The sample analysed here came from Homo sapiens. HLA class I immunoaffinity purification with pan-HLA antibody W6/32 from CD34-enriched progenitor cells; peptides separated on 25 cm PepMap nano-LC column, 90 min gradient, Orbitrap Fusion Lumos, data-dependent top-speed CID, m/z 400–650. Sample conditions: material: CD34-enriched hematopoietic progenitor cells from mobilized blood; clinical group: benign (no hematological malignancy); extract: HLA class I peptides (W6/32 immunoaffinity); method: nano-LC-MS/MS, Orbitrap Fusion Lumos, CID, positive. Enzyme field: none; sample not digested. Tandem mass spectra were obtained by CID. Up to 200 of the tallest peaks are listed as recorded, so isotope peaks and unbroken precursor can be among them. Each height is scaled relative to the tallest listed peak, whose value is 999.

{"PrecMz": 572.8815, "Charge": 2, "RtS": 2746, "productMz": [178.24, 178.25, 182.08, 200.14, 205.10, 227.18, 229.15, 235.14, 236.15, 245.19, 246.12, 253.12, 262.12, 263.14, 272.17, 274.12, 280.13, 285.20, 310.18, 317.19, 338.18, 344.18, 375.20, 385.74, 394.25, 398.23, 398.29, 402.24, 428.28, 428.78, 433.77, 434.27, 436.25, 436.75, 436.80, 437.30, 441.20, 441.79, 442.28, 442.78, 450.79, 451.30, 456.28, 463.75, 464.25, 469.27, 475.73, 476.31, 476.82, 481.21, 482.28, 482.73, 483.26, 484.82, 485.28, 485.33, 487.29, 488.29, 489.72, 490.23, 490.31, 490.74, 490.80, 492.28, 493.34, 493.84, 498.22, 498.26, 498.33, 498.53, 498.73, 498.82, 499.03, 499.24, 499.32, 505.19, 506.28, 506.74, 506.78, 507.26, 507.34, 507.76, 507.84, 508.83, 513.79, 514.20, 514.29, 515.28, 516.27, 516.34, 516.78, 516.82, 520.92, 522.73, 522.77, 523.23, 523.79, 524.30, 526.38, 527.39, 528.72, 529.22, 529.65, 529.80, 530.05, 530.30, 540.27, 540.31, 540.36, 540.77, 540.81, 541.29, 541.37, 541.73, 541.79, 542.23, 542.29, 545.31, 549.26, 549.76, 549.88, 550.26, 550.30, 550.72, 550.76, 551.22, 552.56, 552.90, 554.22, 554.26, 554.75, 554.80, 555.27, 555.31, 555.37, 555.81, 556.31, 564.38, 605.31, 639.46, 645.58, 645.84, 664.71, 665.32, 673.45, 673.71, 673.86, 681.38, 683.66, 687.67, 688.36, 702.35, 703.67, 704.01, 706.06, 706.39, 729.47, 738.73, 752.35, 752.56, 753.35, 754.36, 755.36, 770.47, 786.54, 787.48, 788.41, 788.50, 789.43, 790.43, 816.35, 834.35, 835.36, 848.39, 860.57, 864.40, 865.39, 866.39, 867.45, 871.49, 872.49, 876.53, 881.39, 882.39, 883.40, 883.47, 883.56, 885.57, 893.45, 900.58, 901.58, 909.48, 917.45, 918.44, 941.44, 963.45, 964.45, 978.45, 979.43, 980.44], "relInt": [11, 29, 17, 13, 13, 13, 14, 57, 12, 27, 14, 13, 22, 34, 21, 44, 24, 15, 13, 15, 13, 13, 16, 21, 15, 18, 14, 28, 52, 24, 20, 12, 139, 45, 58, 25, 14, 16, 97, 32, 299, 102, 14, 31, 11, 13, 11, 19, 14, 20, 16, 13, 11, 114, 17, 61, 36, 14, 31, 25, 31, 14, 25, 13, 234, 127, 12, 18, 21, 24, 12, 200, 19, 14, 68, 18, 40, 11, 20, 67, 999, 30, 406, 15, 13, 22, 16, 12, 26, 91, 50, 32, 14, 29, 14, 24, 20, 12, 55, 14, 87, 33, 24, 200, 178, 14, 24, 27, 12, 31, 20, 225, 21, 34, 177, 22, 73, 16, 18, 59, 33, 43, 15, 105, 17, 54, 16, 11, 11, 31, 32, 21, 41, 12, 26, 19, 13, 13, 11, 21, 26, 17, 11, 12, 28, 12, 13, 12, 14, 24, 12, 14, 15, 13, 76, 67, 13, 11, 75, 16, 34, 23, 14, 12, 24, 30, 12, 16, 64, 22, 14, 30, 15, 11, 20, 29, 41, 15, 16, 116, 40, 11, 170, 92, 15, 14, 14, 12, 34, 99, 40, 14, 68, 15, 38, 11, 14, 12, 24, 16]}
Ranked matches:
1) KRLKFNILL	high, 99%
Mods: none | Theoretical neutral mass: 1143.7492 Da | Precursor mass error: -0.7 ppm | Intensity explained: 32% | Bonds covered: 7 of 8 | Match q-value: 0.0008 | Source protein: Chromodomain-helicase-DNA-binding protein 1 (CHD1, O14646) | Position in protein: 582-590 | Observed mass: 1143.748 Da | Order not shown by the fragments: K1-R2
Peak assignments: y2-H2O (227.18), y2 (245.19), b2 (285.20), int(FNI) (375.20), b6-NH3 2+ (385.74), b6 2+ (394.25), b3 (398.29), b7-H2O 2+ (441.79), b7-NH3 2+ (442.28), b7-NH3 2+ isotope (442.78), b7 2+ (450.79), b7 2+ isotope (451.30), b8-H2O 2+ (498.33), b8-NH3 2+ (498.82), b8-NH3 2+ isotope (499.32), b8 2+ (507.34), b8 2+ isotope (507.84), b4 (526.38), b4 isotope (527.39), precursor-NH3 2+ (564.38), b5 (673.45), b6-NH3 (770.47), b6 (787.48), y7 (860.57), b7-NH3 (883.56), b7 (900.58), b7 isotope (901.58)